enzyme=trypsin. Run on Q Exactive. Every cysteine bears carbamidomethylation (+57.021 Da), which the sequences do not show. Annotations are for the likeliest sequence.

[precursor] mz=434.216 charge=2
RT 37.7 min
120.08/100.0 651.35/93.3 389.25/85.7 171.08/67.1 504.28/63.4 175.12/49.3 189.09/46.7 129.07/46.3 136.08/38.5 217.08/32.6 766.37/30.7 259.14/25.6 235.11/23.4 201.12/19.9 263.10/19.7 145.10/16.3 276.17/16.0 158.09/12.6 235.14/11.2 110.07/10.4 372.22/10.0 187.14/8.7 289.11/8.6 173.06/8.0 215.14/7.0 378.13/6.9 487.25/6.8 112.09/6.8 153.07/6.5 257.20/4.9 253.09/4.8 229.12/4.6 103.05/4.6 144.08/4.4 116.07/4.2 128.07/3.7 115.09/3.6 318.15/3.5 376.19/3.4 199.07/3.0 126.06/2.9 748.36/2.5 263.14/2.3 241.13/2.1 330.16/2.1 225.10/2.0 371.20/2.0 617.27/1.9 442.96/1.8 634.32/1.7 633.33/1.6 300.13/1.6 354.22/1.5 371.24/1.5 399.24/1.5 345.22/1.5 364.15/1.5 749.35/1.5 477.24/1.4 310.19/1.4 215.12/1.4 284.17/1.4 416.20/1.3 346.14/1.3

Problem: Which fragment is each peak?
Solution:
120.08 → immonium F
651.35 → y5
389.25 → y3
504.28 → y4
175.12 → y1
189.09 → a2
217.08 → b2
766.37 → y6
259.14 → y2-NH3
235.11 → int(DF-CO)
201.12 → int(DL-CO)
263.10 → int(DF)
276.17 → y2
158.09 → y1-NH3
372.22 → y3-NH3
187.14 → int(LT-CO)
215.14 → int(LT)
378.13 → int(DFD)
487.25 → y4-NH3
112.09 → immonium R-NH3
229.12 → int(DL)
376.19 → int(FDL)
199.07 → b2-H2O
748.36 → y6-H2O
330.16 → int(DLT)
634.32 → y5-NH3
633.33 → y5-H2O
371.24 → y3-H2O
364.15 → b3
749.35 → y6-NH3
477.24 → int(FDLT)
346.14 → b3-H2O

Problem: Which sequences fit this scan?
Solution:
  TDFDLTR (confidence 99%)

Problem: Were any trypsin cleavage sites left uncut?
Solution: No.

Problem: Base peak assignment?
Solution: The signal at m/z 120.08 is annotated immonium F: the immonium ion of phenylalanine.